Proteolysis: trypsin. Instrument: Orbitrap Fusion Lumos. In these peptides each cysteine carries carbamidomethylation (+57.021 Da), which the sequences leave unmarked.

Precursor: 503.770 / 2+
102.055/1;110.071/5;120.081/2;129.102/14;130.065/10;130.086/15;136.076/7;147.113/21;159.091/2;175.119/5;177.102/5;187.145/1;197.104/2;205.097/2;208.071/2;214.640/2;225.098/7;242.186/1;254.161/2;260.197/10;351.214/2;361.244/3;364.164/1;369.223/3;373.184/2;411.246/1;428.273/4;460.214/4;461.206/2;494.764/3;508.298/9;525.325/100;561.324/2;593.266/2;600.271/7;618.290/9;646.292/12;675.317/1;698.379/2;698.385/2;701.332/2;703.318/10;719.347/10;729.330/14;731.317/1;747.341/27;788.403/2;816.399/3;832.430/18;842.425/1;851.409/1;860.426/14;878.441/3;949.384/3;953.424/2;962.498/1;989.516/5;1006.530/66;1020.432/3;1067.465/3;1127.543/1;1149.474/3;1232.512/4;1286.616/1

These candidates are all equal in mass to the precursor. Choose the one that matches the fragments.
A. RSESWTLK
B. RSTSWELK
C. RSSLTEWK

Option A, RSESWTLK. Ion matches (b and y): 8 for A, 5 for B and 2 for C.

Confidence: 99%
Explained peaks:
| m/z | ion |
|---|---|
| 102.06 | imm. E |
| 129.10 | y1-H2O |
| 130.09 | y1-NH3 |
| 147.11 | y1 |
| 159.09 | imm. W |
| 242.19 | y2-H2O |
| 260.20 | y2 |
| 361.24 | y3 |
| 373.18 | b3 |
| 460.21 | b4 |
| 494.76 | parent-H2O 2+ |
| 646.29 | b5 |
| 719.35 | a6 |
| 729.33 | b6-H2O |
| 747.34 | b6 |
| 832.43 | a7 |
| 860.43 | b7 |
| 1006.53 | parent |